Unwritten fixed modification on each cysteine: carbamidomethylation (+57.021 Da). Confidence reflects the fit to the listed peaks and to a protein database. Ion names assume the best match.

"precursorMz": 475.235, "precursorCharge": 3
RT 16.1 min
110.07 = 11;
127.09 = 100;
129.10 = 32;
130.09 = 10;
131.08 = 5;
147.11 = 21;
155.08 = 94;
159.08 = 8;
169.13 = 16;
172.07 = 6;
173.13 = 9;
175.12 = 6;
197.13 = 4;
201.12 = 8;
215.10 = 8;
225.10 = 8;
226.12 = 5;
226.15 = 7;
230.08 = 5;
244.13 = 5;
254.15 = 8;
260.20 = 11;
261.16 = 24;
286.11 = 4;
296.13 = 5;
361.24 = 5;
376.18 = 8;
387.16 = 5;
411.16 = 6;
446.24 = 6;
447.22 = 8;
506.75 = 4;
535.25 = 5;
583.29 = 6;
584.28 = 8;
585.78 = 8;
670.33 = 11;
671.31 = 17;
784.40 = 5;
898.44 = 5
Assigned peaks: 147.11 = y1 +K; 261.16 = y2 +N; 131.08 = y2^2; 376.18 = y3 +N(deam); 447.22 = y4 +A; 584.28 = y5 +H; 671.31 = y6 +S; 784.40 = y7 +I; 898.44 = y8 +N; 506.75 = y9^2 +N; 535.25 = y10^2 +G; 585.78 = y11^2 +T; 155.08 = b2 +GP; 254.15 = b3 +V; 129.10 = y1-H2O; 130.09 = y1-NH3; 244.13 = y2-NH3; 127.09 = a2; 226.15 = a3; 159.08 = int TG; 169.13 = int PV-CO; 172.07 = int GN; 173.13 = int VT-CO; 197.13 = int PV; 201.12 = int VT; 225.10 = int SH; 230.08 = int N(deam)N; 286.11 = int GNN; 296.13 = int SHA; 387.16 = int TGNN; 411.16 = int SHAN(deam); 110.07 = H immonium
Assignment: GPVTGNNISHAN(deam)NK
How sure: 98%
Mods: deamidation on N12
Cleavages seen: 12 of 13

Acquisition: The protease used was trypsin. These are HCD spectra acquired on LTQ Orbitrap Velos.